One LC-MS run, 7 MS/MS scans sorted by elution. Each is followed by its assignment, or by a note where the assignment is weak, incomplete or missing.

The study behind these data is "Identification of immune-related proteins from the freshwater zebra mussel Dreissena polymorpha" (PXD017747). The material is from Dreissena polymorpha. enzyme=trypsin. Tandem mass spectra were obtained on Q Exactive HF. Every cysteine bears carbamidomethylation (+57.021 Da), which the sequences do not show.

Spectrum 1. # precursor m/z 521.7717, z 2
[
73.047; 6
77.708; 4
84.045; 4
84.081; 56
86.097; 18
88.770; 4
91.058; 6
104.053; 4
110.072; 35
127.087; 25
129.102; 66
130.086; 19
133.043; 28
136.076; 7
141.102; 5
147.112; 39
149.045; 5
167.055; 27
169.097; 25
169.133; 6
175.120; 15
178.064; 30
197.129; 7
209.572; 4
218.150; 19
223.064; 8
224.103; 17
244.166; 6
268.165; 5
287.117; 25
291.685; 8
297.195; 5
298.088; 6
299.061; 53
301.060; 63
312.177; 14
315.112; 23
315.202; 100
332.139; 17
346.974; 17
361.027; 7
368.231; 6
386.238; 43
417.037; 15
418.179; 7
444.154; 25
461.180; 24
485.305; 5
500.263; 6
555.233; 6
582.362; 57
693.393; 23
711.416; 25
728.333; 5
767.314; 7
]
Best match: CK[Carbamyl]EPVAPAK
Confidence in the match: moderate
Other possibilities: [Carbamyl]-CKEPVAPAK (very low)
Source protein: Sushi, von Willebrand factor type A, EGF and pentraxin domain-containing protein 1 (DPMN_082738, A0A9D3Y9T2)
Fragment ions (best match):
[
73.047; 6 (none)
77.708; 4 (none)
84.045; 4 (imm(E-H2O))
84.081; 56 (imm(K-NH3))
86.097; 18 (none)
88.770; 4 (none)
91.058; 6 (none)
104.053; 4 (none)
110.072; 35 (none)
127.087; 25 (none)
129.102; 66 (y(1)-H2O)
130.086; 19 (y(1)-NH3)
133.043; 28 (a(1))
136.076; 7 (none)
141.102; 5 (int. AP-CO)
147.112; 39 (y(1))
149.045; 5 (none)
167.055; 27 (none)
169.097; 25 (int. AP)
169.133; 6 (int. PV-CO)
175.120; 15 (none)
178.064; 30 (none)
197.129; 7 (int. PV)
209.572; 4 (none)
218.150; 19 (y(2))
223.064; 8 (none)
224.103; 17 (none)
244.166; 6 (none)
268.165; 5 (int. PVA)
287.117; 25 (none)
291.685; 8 (y(6)^2+)
297.195; 5 (none)
298.088; 6 (none)
299.061; 53 (none)
301.060; 63 (none)
312.177; 14 (none)
315.112; 23 (b(2)-NH3)
315.202; 100 (y(3))
332.139; 17 (b(2))
346.974; 17 (none)
361.027; 7 (none)
368.231; 6 (y(4)-H2O)
386.238; 43 (y(4))
417.037; 15 (none)
418.179; 7 (none)
444.154; 25 (b(3)-NH3)
461.180; 24 (b(3))
485.305; 5 (y(5))
500.263; 6 (none)
555.233; 6 (none)
582.362; 57 (y(6))
693.393; 23 (y(7)-H2O)
711.416; 25 (none)
728.333; 5 (b(6))
767.314; 7 (none)
]

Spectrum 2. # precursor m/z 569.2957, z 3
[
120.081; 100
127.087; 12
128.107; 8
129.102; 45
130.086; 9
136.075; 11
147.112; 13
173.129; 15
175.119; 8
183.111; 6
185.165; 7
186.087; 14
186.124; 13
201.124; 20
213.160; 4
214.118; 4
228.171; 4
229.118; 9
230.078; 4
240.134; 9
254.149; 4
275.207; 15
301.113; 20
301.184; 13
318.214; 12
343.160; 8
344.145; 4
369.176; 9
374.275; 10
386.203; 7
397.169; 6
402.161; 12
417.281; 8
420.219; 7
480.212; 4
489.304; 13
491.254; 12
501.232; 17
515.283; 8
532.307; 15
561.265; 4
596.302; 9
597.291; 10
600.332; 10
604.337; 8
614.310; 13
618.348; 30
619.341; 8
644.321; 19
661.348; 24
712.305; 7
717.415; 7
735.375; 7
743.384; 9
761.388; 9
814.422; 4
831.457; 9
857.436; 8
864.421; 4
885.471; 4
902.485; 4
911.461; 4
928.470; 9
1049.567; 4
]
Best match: unidentified

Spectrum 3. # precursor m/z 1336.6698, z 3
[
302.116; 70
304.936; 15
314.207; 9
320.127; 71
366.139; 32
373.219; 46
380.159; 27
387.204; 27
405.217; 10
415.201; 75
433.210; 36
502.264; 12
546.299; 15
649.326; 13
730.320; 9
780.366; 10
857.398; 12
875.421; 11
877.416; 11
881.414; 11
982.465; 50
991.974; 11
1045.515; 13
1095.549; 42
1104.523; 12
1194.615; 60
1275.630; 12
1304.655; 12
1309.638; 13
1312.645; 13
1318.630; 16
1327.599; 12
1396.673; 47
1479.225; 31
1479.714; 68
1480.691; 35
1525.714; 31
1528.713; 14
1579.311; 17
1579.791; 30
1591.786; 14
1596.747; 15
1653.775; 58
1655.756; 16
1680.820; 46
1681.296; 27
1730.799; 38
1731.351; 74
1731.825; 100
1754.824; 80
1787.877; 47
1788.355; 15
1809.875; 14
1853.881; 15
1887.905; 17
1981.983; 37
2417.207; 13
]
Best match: TMSIITSDSIGLYHAAFTDKVTGAESDVLTTMFEPTR picked at isotope +2
Confidence in the match: high
Chemical formula: C175H277N43O60S2 | Source protein: Aminopeptidase (DPMN_193970, A0A9D3Y1E4) | Residues the ladder does not order: T1-S3, T6-I10, G11-Y13, H14-D19, P35-R37
Fragment ions:
[
302.116; 70 (b(3)-H2O)
304.936; 15 (none)
314.207; 9 (int. SII)
320.127; 71 (b(3))
366.139; 32 (none)
373.219; 46 (y(3))
380.159; 27 (none)
387.204; 27 (none)
405.217; 10 (a(4))
415.201; 75 (b(4)-H2O)
433.210; 36 (b(4))
502.264; 12 (y(4))
546.299; 15 (b(5))
649.326; 13 (y(5))
730.320; 9 (none)
780.366; 10 (y(6))
857.398; 12 (none)
875.421; 11 (none)
877.416; 11 (none)
881.414; 11 (y(7))
982.465; 50 (y(8))
991.974; 11 (none)
1045.515; 13 (none)
1095.549; 42 (y(9))
1104.523; 12 (none)
1194.615; 60 (y(10))
1275.630; 12 (none)
1304.655; 12 (none)
1309.638; 13 (y(11))
1312.645; 13 (y(24)^2+)
1318.630; 16 (none)
1327.599; 12 (none)
1396.673; 47 (y(12))
1479.225; 31 (y(27)^2+)
1479.714; 68 (y(27)^2+ 13C)
1480.691; 35 (none)
1525.714; 31 (y(13))
1528.713; 14 (none)
1579.311; 17 (none)
1579.791; 30 (none)
1591.786; 14 (none)
1596.747; 15 (y(14))
1653.775; 58 (y(15))
1655.756; 16 (none)
1680.820; 46 (none)
1681.296; 27 (none)
1730.799; 38 (none)
1731.351; 74 (none)
1731.825; 100 (none)
1754.824; 80 (y(16))
1787.877; 47 (none)
1788.355; 15 (none)
1809.875; 14 (none)
1853.881; 15 (y(17))
1887.905; 17 (none)
1981.983; 37 (y(18))
2417.207; 13 (none)
]

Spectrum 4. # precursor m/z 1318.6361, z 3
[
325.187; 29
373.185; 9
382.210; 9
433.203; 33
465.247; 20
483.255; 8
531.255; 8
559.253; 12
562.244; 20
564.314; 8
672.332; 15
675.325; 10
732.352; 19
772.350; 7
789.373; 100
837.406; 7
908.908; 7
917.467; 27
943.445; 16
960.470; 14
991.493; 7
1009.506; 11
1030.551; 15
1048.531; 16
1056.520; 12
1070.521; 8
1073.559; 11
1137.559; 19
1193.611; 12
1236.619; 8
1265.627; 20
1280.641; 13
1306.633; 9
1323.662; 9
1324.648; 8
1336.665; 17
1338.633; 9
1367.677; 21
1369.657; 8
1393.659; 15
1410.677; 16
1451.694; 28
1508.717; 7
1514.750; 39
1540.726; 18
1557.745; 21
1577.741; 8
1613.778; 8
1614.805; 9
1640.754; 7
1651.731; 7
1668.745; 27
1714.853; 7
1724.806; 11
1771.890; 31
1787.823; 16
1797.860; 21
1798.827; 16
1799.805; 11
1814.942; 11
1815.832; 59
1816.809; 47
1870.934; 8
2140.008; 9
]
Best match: ISGDWILSHQQADGCFPQVGTVFSSYLK[Carbamyl]GGLEGDNK
Confidence in the match: moderate
Fragment ions:
[
325.187; 29 (int. PQV)
373.185; 9 (int. FPQ)
382.210; 9 (int. PQVG)
433.203; 33 (y(4))
465.247; 20 (none)
483.255; 8 (int. PQVGT)
531.255; 8 (a(5))
559.253; 12 (b(5))
562.244; 20 (y(5))
564.314; 8 (none)
672.332; 15 (b(6))
675.325; 10 (y(6))
732.352; 19 (y(7))
772.350; 7 (y(8)-NH3)
789.373; 100 (y(8))
837.406; 7 (none)
908.908; 7 (none)
917.467; 27 (none)
943.445; 16 (y(9)-NH3)
960.470; 14 (y(9))
991.493; 7 (b(9)-H2O)
1009.506; 11 (b(9))
1030.551; 15 (none)
1048.531; 16 (none)
1056.520; 12 (y(10)-NH3)
1070.521; 8 (b(19)^2+)
1073.559; 11 (y(10))
1137.559; 19 (b(10))
1193.611; 12 (none)
1236.619; 8 (y(11))
1265.627; 20 (b(11))
1280.641; 13 (none)
1306.633; 9 (y(12)-NH3)
1323.662; 9 (y(12))
1324.648; 8 (none)
1336.665; 17 (b(12))
1338.633; 9 (none)
1367.677; 21 (none)
1369.657; 8 (none)
1393.659; 15 (y(13)-NH3)
1410.677; 16 (y(13))
1451.694; 28 (b(13))
1508.717; 7 (b(14))
1514.750; 39 (none)
1540.726; 18 (y(14)-NH3)
1557.745; 21 (y(14))
1577.741; 8 (none)
1613.778; 8 (none)
1614.805; 9 (none)
1640.754; 7 (a(15))
1651.731; 7 (b(15)-NH3)
1668.745; 27 (b(15))
1714.853; 7 (none)
1724.806; 11 (none)
1771.890; 31 (none)
1787.823; 16 (a(16))
1797.860; 21 (y(17)-NH3)
1798.827; 16 (none)
1799.805; 11 (none)
1814.942; 11 (none)
1815.832; 59 (b(16))
1816.809; 47 (none)
1870.934; 8 (none)
2140.008; 9 (b(19))
]

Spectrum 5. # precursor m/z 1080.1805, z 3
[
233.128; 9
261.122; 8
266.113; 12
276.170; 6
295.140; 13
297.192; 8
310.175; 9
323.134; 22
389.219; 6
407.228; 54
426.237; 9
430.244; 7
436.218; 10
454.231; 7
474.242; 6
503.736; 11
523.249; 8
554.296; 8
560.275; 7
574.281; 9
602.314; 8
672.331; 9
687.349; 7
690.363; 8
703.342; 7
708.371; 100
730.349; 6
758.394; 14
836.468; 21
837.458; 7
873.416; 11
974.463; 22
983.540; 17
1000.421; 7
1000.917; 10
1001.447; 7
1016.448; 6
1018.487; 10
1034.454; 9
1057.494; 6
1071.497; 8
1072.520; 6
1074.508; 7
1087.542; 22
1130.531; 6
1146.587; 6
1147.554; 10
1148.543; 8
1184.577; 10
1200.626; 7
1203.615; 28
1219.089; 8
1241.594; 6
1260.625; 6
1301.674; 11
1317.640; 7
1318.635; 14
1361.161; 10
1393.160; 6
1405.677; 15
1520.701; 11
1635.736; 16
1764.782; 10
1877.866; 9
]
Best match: unassigned

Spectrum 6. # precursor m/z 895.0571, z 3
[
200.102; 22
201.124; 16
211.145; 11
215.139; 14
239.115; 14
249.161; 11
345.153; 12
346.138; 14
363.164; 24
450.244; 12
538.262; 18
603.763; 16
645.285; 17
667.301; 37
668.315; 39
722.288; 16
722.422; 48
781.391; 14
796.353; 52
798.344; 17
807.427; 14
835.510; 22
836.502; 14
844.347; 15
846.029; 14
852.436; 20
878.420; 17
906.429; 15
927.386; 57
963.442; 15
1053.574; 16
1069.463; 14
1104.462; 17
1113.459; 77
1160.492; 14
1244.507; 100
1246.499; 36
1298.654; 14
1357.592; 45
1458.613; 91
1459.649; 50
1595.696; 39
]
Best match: QAYLGEDFYHTIMWMEEAYER picked at isotope +1
Confidence in the match: very high
Chemical formula: C122H168N28O37S2 | Source protein: Prolyl 4-hydroxylase peptide-substrate-binding domain-containing protein (DPMN_025490, A0A9D4LPX4) | Residues the ladder does not order: Q1-A2, L4-Y9, A18-R21
Fragment ions:
[
200.102; 22 (b(2))
201.124; 16 (none)
211.145; 11 (none)
215.139; 14 (int. TI)
239.115; 14 (int. HT)
249.161; 11 (none)
345.153; 12 (b(3)-H2O)
346.138; 14 (b(3)-NH3)
363.164; 24 (b(3))
450.244; 12 (none)
538.262; 18 (y(4))
603.763; 16 (b(10)-H2O^2+)
645.285; 17 (b(6)-NH3)
667.301; 37 (y(5))
668.315; 39 (none)
722.288; 16 (none)
722.422; 48 (none)
781.391; 14 (none)
796.353; 52 (y(6))
798.344; 17 (y(12)^2+)
807.427; 14 (none)
835.510; 22 (none)
836.502; 14 (none)
844.347; 15 (none)
846.029; 14 (none)
852.436; 20 (none)
878.420; 17 (none)
906.429; 15 (none)
927.386; 57 (y(7))
963.442; 15 (none)
1053.574; 16 (none)
1069.463; 14 (b(9)-H2O)
1104.462; 17 (none)
1113.459; 77 (y(8))
1160.492; 14 (y(18)^2+)
1244.507; 100 (y(9))
1246.499; 36 (none)
1298.654; 14 (none)
1357.592; 45 (y(10))
1458.613; 91 (y(11))
1459.649; 50 (none)
1595.696; 39 (y(12))
]

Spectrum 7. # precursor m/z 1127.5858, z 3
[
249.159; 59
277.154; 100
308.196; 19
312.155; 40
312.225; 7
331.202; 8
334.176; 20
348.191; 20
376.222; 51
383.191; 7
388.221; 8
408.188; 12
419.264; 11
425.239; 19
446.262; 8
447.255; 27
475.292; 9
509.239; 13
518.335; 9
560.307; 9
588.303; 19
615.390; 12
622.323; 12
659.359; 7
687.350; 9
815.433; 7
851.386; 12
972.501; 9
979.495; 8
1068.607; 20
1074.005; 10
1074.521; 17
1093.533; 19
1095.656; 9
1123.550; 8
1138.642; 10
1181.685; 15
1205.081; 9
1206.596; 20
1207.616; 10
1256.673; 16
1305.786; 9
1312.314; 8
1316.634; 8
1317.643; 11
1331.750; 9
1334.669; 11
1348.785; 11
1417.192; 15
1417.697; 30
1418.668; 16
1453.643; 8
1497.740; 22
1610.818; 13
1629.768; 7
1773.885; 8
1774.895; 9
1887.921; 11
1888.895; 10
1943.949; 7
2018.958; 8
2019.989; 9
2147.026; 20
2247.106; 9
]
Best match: YLVVAPDVLYVGAMNYLYQLNKNDLTCTK picked at isotope +2
Confidence in the match: high
Chemical formula: C154H240N36O45S2 | Source protein: Sema domain-containing protein (DPMN_115823, A0A9D4QSU3) | Residues the ladder does not order: Y1-L2, P6-L9, G12-A13, Q19-L20, N23-D24, C27-K29
Fragment ions:
[
249.159; 59 (a(2))
277.154; 100 (b(2))
308.196; 19 (none)
312.155; 40 (int. PDV)
312.225; 7 (none)
331.202; 8 (none)
334.176; 20 (none)
348.191; 20 (none)
376.222; 51 (b(3))
383.191; 7 (int. VAPD)
388.221; 8 (none)
408.188; 12 (y(3))
419.264; 11 (none)
425.239; 19 (int. PDVL)
446.262; 8 (none)
447.255; 27 (none)
475.292; 9 (b(4))
509.239; 13 (y(4))
518.335; 9 (none)
560.307; 9 (none)
588.303; 19 (int. PDVLY)
615.390; 12 (none)
622.323; 12 (y(5))
659.359; 7 (none)
687.350; 9 (none)
815.433; 7 (none)
851.386; 12 (y(7))
972.501; 9 (none)
979.495; 8 (y(8))
1068.607; 20 (none)
1074.005; 10 (y(18)^2+)
1074.521; 17 (none)
1093.533; 19 (y(9))
1095.656; 9 (none)
1123.550; 8 (y(19)^2+)
1138.642; 10 (none)
1181.685; 15 (none)
1205.081; 9 (y(20)^2+)
1206.596; 20 (none)
1207.616; 10 (none)
1256.673; 16 (none)
1305.786; 9 (none)
1312.314; 8 (none)
1316.634; 8 (none)
1317.643; 11 (y(11)-NH3)
1331.750; 9 (none)
1334.669; 11 (y(11))
1348.785; 11 (none)
1417.192; 15 (y(24)^2+)
1417.697; 30 (y(24)^2+ 13C)
1418.668; 16 (none)
1453.643; 8 (none)
1497.740; 22 (y(12))
1610.818; 13 (y(13))
1629.768; 7 (none)
1773.885; 8 (y(14))
1774.895; 9 (y(14) 13C)
1887.921; 11 (y(15))
1888.895; 10 (none)
1943.949; 7 (none)
2018.958; 8 (y(16))
2019.989; 9 (none)
2147.026; 20 (y(18))
2247.106; 9 (none)
]